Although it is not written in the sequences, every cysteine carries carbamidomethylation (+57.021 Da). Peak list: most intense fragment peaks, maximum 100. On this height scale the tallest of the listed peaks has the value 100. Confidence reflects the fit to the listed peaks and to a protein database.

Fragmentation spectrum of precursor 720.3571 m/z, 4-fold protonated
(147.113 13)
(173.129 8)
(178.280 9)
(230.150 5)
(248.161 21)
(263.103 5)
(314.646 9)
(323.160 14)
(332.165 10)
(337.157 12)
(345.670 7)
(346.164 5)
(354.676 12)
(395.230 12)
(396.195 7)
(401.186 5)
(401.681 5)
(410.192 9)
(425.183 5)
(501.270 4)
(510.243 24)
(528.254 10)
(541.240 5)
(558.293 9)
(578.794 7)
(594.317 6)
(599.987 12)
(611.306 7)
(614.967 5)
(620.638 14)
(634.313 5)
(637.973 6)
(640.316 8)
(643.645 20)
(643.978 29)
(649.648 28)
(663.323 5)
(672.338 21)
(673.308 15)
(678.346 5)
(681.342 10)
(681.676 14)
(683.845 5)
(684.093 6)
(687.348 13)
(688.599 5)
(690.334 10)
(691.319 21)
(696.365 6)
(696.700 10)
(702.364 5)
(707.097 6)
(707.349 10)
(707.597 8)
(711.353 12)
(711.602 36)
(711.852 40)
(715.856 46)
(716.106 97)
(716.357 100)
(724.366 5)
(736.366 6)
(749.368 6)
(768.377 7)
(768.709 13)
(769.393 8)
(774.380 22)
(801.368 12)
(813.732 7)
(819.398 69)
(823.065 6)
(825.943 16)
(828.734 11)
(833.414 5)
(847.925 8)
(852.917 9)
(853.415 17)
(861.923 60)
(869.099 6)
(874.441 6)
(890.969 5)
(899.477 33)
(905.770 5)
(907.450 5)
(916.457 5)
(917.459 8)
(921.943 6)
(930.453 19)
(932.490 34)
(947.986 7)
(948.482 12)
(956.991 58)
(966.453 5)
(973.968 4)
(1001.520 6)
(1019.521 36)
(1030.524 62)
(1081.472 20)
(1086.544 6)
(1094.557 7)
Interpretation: EQRNYQFDFLRPQHSLFNYFTK
Assignment confidence: 99%
Chemical formula: C134H188N36O36
Monoisotopic mass: 2877.3987 Da
Bonds covered: 18 of 21
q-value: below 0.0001
Measured neutral mass: 2877.399 Da
Residues whose order the peaks leave open: E1-Q2, R3-N4, P12-Q13
Annotation:
- 147.113: y1
- 230.150: y2-H2O
- 248.161: y2
- 263.103: int(FD)
- 337.157: b5-H2O 2+
- 346.164: b5 2+
- 395.230: y3
- 396.195: b3-H2O
- 401.186: b6-H2O 2+
- 401.681: b6-NH3 2+
- 410.192: b6 2+
- 425.183: int(FNY)
- 510.243: b4-H2O
- 528.254: b4
- 541.240: b8 2+
- 558.293: y4
- 578.794: y9 2+
- 599.987: y14 3+
- 620.638: b14 3+
- 634.313: y10-NH3 2+
- 649.648: b15 3+
- 663.323: a5
- 672.338: y5
- 673.308: b5-H2O
- 687.348: b16 3+
- 691.319: b5
- 715.856: precursor-H2O 4+
- 716.106: precursor-NH3 4+
- 716.357: precursor-NH3 4+ M+1
- 736.366: b17 3+
- 749.368: b11 2+
- 769.393: y12 2+
- 774.380: b18 3+
- 801.368: b6-H2O
- 819.398: y6
- 825.943: y13 2+
- 828.734: b19 3+
- 852.917: b13-H2O 2+
- 853.415: b13-NH3 2+
- 861.923: b13 2+
- 874.441: y20 3+
- 890.969: y14-NH3 2+
- 899.477: y14 2+
- 921.943: b14-NH3 2+
- 930.453: b14 2+
- 932.490: y7
- 947.986: y15-H2O 2+
- 948.482: y15-NH3 2+
- 956.991: y15 2+
- 966.453: b7
- 973.968: b15 2+
- 1001.520: y8-H2O
- 1019.521: y8
- 1081.472: b8
- 1094.557: y17 2+

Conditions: The study covers Homo sapiens and Mus musculus. enzyme=trypsin. Measured on Orbitrap Fusion Lumos (HCD).